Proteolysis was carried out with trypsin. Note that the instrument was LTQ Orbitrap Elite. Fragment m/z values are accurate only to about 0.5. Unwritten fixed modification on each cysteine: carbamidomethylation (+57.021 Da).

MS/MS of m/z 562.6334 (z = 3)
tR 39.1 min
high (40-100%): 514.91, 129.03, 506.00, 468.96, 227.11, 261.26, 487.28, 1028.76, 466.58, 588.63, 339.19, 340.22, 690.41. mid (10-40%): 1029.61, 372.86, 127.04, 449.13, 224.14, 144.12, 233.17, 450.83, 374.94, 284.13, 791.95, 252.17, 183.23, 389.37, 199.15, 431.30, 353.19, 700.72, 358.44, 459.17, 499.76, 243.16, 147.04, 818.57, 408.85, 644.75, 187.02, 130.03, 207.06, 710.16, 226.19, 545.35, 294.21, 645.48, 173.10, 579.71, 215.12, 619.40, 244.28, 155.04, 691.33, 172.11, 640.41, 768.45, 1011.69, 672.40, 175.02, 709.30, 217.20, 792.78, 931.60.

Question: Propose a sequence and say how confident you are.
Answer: NGPELFPLKADDKNK
Reliability: 99%
Next best: nothing close

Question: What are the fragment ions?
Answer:
144.12,a2
147.04,y1
155.04,b2-NH3
172.11,b2
243.16,y2-H2O
252.17,b3-NH3
261.26,y2
389.37,y3
466.58,y8++
506.00,y13+++ or y9-H2O++
514.91,y9++
588.63,y10++
619.40,y5
640.41,b6-H2O or b12-H2O++
672.40,y6-H2O
690.41,y6
691.33,y6 13C
818.57,y7
931.60,y8
1028.76,y9
1029.61,y9 13C

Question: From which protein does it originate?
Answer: Alcohol dehydrogenase (NADP+) (FOXG_11406, A0A0J9VK05), residues 121 to 135.

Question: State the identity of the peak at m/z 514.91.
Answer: m/z 514.91 = y9++; the last 9 residues (PLKADDKNK), charge 2+.

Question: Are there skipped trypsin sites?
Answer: The peptide has 2, after K9 and K13.